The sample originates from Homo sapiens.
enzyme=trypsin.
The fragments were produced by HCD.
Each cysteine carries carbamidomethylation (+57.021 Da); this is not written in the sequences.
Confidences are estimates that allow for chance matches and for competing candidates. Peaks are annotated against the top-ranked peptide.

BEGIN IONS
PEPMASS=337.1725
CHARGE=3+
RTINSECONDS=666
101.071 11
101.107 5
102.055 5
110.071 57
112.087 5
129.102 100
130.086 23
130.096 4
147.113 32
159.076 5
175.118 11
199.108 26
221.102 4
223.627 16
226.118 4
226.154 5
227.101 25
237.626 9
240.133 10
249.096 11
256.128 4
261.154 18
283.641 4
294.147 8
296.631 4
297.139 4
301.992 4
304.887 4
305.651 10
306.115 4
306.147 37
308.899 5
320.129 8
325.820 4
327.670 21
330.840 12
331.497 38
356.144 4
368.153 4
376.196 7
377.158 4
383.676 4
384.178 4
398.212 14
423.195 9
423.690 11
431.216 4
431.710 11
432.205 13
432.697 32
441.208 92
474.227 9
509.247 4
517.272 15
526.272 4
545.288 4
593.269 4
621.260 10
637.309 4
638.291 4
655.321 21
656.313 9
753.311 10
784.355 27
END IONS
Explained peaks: 101.071 (immonium Q), 101.107 (a1), 102.055 (immonium E), 110.071 (immonium H), 129.102 (y1-H2O), 130.086 (y1-NH3), 147.113 (y1), 199.108 (internal-PE-CO), 226.154 (b2), 227.101 (internal-PE), 261.154 (y2), 331.497 (p-NH3+++), 356.144 (internal-PEE), 383.676 (y6-H2O++), 398.212 (y3), 423.195 (b7-H2O++), 423.690 (b7-NH3++), 432.205 (b7++), 432.697 (y7-NH3++), 441.208 (y7++), 509.247 (y4-NH3), 526.272 (y4), 621.260 (internal-PEEQH), 637.309 (y5-H2O), 638.291 (y5-NH3), 655.321 (y5), 784.355 (y6)
Best candidate: KPEEQHNK (prob. 99%)
Molecular formula: C42H68N14O15
Calculated mass: 1008.4989 Da
Neutral mass: 1008.496 Da
Order not shown by the fragments: none